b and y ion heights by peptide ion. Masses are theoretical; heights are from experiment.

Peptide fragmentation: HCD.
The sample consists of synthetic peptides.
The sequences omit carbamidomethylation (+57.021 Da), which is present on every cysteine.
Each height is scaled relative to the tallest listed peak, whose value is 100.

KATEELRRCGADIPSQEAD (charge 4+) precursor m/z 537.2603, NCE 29
134.045	94	y1
200.139	7	b2
205.082	64	y2
334.124	8	y3
414.732	7	b7++
463.230	22	b12+++
500.924	69	b13+++
533.275	58	b14+++
562.286	100	b15+++
604.972	45	b16+++
647.986	65	b17+++
694.341	66	b12++
750.883	82	b13++
828.457	52	b7
842.925	45	b15++
906.955	52	b16++
971.476	8	b17++

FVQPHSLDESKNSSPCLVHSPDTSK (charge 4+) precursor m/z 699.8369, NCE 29
147.113	8	y1
234.145	5	y2
247.144	3	b2
335.193	15	y3
375.203	16	b3
386.185	12	y7++
435.719	2	y8++
450.219	1	y4
472.255	2	b4
492.261	2	y9++
547.272	14	y5
552.939	2	y15+++
572.277	1	y10++
581.949	6	y16+++
609.314	1	b5
620.803	15	y11++
624.963	5	y17+++
634.304	19	y6
663.306	2	y18+++
664.319	7	y12++
691.839	7	b12++
696.346	5	b6
707.835	5	y13++
730.011	5	y20+++
764.857	12	y14++
771.363	21	y7
775.697	18	y21+++
778.871	1	b14++
808.048	100	y22+++
821.385	3	b22+++
827.397	4	b15++
870.432	6	y8
872.420	3	y16++
907.412	2	b16++
924.457	3	b8
936.941	3	y17++
963.954	2	b17++
983.516	2	y9
994.455	2	y18++
1013.489	1	b18++
1050.997	2	y19++
1053.500	3	b9
1094.513	13	y20++
1140.532	2	b10
1240.599	6	y11

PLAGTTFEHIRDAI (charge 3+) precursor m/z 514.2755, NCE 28
132.102	4	y1
203.139	1	y2
211.144	26	b2
282.181	6	b3
318.166	1	y3
339.203	1	b4
362.709	8	y6++
427.230	2	y7++
440.250	1	b5
474.267	9	y4
477.738	4	b9++
500.764	3	y8++
534.280	1	b10++
541.298	1	b6
551.288	5	y9++
587.351	10	y5
601.812	4	y10++
630.323	20	y11++
665.841	100	y12++
669.844	1	b12++
688.366	1	b7
705.362	2	b13++
722.383	36	y13++
724.410	9	y6
817.409	1	b8
853.453	5	y7
954.468	1	b9
1000.521	3	y8
1101.569	2	y9
1259.638	1	y11

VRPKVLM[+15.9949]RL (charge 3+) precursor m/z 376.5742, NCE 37
132.102	2	y1
241.166	3	b4++
256.177	60	b2
274.665	2	y4++
288.203	12	y2
290.700	25	b5++
347.242	2	b6++
353.230	11	b3
388.247	1	y6++
435.238	32	y3
436.773	2	y7++
481.325	100	b4
514.823	1	y8++
548.323	23	y4
580.393	11	b5
647.391	4	y5
775.486	1	y6

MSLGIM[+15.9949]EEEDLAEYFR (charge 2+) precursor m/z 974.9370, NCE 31
175.119	41	y1
219.080	28	b2
322.187	47	y2
332.164	6	b3
389.185	71	b4
485.251	72	y3
502.269	7	b5
614.293	54	y4
685.330	77	y5
724.306	7	y11++
798.414	95	y6
865.901	7	y14++
913.441	49	y7
1042.484	76	y8
1171.527	79	y9
1300.569	100	y10
1447.605	56	y11
1617.710	18	y13

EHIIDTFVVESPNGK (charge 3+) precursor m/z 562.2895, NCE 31
147.113	20	y1
204.134	12	y2
208.119	6	y4++
267.109	19	b2
318.177	8	y3
365.690	6	y7++
380.193	37	b3
415.224	76	y8++
415.230	76	y4
493.277	12	b4
502.262	77	y5
608.304	17	b5
631.305	79	y6
709.352	47	b6
730.373	100	y7
829.441	36	y8
856.420	60	b7
955.488	28	b8

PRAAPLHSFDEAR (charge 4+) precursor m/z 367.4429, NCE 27
127.584	3	b2++
163.103	24	b3++
175.119	36	y1
198.621	30	b4++
246.156	100	y2
247.148	12	b5++
248.482	10	b7+++
254.161	47	b2
277.493	6	b8+++
325.198	37	b3
357.845	11	y9+++
372.219	40	b7++
375.199	47	y3
396.235	50	b4
415.735	45	b8++
431.196	55	y7++
457.237	7	y12+++
487.738	16	y8++
489.269	8	b9++
490.226	46	y4
536.265	35	y9++
546.783	54	b10++
606.372	59	b6
637.294	20	y5
724.326	49	y6
861.385	17	y7

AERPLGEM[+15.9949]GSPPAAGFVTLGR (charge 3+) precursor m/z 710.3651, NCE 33
175.119	6	y1
232.140	2	y2
345.224	2	y3
357.188	10	b3
446.272	9	y4
450.716	5	b8++
479.227	4	b9++
494.782	21	y10++
522.743	7	b10++
543.309	100	y11++
545.341	7	y5
567.325	6	b5
571.269	3	b11++
619.795	2	b12++
624.346	2	b6
655.314	4	b13++
690.832	2	b14++
692.409	4	y6
749.430	19	y7
753.375	13	y15++
753.389	13	b7
820.468	17	y8
891.505	14	y9
900.424	3	b8
957.446	5	b9
988.557	38	y10
1044.478	29	b10
1085.610	31	y11

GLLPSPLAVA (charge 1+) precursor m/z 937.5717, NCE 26
171.113	3	b2
260.160	2	y3
284.197	9	b3
381.250	23	b4
468.282	7	b5
470.297	62	y5
557.329	2	y6
565.334	47	b6
654.382	100	y7
678.419	17	b7
749.456	29	b8
767.466	19	y8
848.524	38	b9